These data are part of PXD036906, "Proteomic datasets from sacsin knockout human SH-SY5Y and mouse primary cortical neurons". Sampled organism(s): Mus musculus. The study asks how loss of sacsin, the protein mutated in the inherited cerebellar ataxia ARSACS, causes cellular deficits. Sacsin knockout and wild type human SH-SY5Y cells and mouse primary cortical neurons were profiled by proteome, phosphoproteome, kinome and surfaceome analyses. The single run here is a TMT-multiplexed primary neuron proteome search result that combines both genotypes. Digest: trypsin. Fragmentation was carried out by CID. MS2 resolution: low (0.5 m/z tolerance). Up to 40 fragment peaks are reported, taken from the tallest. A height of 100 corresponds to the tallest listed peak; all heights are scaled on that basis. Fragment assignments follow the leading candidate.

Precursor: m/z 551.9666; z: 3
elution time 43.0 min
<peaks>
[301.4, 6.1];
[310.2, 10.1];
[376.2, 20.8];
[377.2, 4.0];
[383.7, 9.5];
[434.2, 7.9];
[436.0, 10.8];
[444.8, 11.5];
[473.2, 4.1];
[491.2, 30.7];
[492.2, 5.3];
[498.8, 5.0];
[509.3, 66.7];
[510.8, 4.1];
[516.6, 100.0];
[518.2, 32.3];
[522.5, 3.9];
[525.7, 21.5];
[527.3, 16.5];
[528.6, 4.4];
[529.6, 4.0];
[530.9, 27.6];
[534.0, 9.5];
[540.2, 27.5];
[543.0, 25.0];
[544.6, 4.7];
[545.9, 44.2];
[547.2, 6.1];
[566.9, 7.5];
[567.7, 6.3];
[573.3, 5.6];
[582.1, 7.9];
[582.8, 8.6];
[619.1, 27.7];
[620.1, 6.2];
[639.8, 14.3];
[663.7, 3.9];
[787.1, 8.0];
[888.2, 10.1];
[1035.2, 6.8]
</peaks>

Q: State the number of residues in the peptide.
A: 11 amino acid residues.

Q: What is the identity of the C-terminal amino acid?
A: Lysine, written K.

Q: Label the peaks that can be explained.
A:
| m/z | ion |
|---|---|
| 376.2 | y1 +K[+229.1629] |
| 491.2 | y2 +D |
| 619.1 | y3 +Q |
| 310.2 | y3++ |
| 383.7 | y4++ +F |
| 434.2 | y5++ +T |
| 498.8 | y6++ +E |
| 787.1 | b6 |
| 888.2 | b7 +T |
| 444.8 | b7++ |
| 1035.2 | b8 +F |
| 518.2 | b8++ |
| 582.8 | b9++ +Q |
| 639.8 | b10++ +D |
| 473.2 | y2-H2O |
| 509.3 | b8-H2O++ |
| 436.0 | b7-H2O++ or b7-NH3++ |
| 545.9 | parent-H2O+++ |
| 377.2 | y1 13C |
| 492.2 | y2 13C |
| 620.1 | y3 13C |

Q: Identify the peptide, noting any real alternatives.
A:
1. [+229.1629]-NIGGSETFQDK[+229.1629]	near certain

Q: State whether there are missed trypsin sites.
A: No.

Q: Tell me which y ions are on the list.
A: y1, y2, y3, y4, y5 and y6.